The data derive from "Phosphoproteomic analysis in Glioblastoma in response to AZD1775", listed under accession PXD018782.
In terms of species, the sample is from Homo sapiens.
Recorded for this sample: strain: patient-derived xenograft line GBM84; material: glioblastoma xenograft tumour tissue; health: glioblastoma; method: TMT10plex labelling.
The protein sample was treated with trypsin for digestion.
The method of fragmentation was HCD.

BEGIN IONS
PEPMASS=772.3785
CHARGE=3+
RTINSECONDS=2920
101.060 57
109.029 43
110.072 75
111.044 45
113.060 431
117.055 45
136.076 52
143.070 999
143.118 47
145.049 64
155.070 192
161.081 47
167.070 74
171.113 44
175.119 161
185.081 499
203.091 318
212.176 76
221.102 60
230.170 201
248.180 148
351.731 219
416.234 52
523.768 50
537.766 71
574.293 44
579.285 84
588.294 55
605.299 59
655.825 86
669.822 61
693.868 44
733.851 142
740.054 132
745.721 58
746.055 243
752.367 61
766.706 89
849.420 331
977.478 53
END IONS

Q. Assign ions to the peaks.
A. y(1) +R (175.12); y(5) (605.30); y(6) +F (752.37); y(7) +P (849.42); y(8) +Q (977.48); b(2)^2 +[TMT6plex]-K[TMT6plex]D (351.73); b(4)^2 +Y[Phospho]E (537.77); b(5)^2 +T (588.29); b(6)^2 +Y (669.82); b(7)^2 +Q (733.85); b(5)-H2O^2 (579.29); precursor-NH3^3 (766.71); imm. Y (136.08); cleaved tag (230.17)

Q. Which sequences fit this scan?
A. [TMT6plex]-K[TMT6plex]DY[Phospho]ETYQPFQNSTR 98%